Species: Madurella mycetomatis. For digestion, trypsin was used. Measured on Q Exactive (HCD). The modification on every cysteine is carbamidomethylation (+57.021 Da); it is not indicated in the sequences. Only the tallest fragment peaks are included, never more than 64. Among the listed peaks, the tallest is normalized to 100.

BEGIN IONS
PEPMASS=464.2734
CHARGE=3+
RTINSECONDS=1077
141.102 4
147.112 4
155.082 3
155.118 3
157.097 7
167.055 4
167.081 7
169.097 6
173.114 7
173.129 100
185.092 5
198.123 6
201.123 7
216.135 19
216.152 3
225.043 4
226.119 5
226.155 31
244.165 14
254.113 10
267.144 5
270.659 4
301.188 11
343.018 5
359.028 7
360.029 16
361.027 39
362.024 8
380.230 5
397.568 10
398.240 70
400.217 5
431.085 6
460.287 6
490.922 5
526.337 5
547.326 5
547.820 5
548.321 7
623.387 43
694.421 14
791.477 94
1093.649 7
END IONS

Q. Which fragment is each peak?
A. int. PA-CO (141.102); y1 (147.112); int. PG (155.082); int. PS-CO (157.097); int. PS-H2O (167.081); int. PA (169.097); a2 (173.129); int. PS (185.092); int. SK-H2O (198.123); b2 (201.123); int. SK (216.135); y2-H2O (226.155); y2 (244.165); y3 (301.188); y4-H2O (380.230); y12+++ (397.568); y4 (398.240); int. PSSK (400.217); y9++ (460.287); y5 (526.337); y11++ (547.326); int. PAPKPG (548.321); y6 (623.387); y7 (694.421); y8 (791.477); y11 (1093.649)

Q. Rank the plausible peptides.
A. SLPSSKPAPKPGPK
Certainty: 0.99
Next best: none